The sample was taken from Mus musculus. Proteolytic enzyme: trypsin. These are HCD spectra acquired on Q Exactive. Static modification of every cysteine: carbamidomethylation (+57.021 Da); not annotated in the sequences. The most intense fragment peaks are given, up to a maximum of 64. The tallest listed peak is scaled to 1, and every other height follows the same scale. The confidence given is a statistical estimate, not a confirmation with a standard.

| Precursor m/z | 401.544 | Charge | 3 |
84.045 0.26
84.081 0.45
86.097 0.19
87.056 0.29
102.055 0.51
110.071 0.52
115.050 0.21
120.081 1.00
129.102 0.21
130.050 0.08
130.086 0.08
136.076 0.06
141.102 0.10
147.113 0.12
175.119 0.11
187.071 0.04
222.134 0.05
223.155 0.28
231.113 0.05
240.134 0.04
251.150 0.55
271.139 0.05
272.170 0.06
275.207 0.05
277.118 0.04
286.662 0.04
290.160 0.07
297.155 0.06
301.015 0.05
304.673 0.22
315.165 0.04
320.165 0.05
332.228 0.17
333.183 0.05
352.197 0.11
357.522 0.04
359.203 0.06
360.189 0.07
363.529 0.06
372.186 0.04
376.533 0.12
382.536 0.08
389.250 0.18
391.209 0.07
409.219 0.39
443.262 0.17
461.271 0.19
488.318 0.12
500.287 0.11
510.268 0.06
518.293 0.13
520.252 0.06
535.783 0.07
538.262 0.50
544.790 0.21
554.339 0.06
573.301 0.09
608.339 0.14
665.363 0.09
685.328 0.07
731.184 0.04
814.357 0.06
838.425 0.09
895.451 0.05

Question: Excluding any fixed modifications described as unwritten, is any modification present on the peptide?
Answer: Yes, it carries a diglycine remnant of ubiquitin on K8.

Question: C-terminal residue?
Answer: Lysine (K).

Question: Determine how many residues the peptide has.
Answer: 9 residues long.

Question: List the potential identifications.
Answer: HLTGEFEK(+114.04)K
Reliability: 99%

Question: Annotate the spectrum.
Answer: 84.05: immonium E-H2O, 84.08: immonium K-NH3, 86.10: immonium L/I, 102.06: immonium E, 110.07: immonium H, 120.08: immonium F, 129.10: y1-H2O, 130.09: y1-NH3, 147.11: y1, 187.07: int(GE), 223.16: a2, 251.15: b2, 277.12: int(EF), 333.18: y4 2+, 352.20: b3, 372.19: int(EK(+114.04)), 389.25: y2, 391.21: b4-H2O, 409.22: b4, 500.29: y3-H2O, 510.27: a5, 518.29: y3, 520.25: b5-H2O, 538.26: b5, 665.36: y4, 685.33: b6